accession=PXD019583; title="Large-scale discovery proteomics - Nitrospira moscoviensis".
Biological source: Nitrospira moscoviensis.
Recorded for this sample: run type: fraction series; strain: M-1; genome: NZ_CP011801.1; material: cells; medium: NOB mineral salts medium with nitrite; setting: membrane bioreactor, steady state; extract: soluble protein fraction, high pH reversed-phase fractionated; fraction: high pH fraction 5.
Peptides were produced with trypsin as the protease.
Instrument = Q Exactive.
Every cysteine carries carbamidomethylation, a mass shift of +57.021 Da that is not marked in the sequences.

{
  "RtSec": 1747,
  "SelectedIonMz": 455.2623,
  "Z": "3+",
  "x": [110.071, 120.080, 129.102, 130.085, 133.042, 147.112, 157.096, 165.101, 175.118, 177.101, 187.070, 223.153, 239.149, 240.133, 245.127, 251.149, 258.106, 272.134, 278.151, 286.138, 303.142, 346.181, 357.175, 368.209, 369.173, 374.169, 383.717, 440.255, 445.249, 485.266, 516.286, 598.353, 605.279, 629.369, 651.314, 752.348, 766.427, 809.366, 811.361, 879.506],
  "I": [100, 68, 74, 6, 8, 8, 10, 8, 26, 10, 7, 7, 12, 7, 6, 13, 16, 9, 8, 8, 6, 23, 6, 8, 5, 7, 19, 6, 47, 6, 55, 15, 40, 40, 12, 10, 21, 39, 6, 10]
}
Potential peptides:
1. KADAVIHLAGVNR (prob. 0.99)
Calculated monoisotopic mass: 1362.7732 Da | Error: -5.9 ppm | Protein: Uncharacterized protein (NITMOv2_3488, A0A0K2GFZ4) | Protein positions: 49-61 | Protein's organism: Nitrospira moscoviensis | Order not fixed by the main ion series: K1-V5, G10-N12
Marked peaks: 110.071 [Imm-H] | 516.286 [y5] | 445.249 [y4] | 629.369 [y6] | 175.118 [y1] | 766.427 [y7] | 383.717 [y7^2] | 258.106 [internal-ADA] | 598.353 [b6] | 251.149 [internal-IH] | 879.506 [y8] | 272.134 [y2-NH3] | 368.209 [b7^2] | 286.138 [internal-DAV] | 187.070 [internal-AD] | 223.153 [internal-IH-CO] | 440.255 [y8^2] | 357.175 [internal-ADAV] | 485.266 [b5] | 369.173 [b4-NH3]
Likely co-fragmented peptide: VGFCVGNR [z=2] - 157.096 [b2] | 346.181 [y3] | 605.279 [y5] | 752.348 [y6] | 809.366 [y7]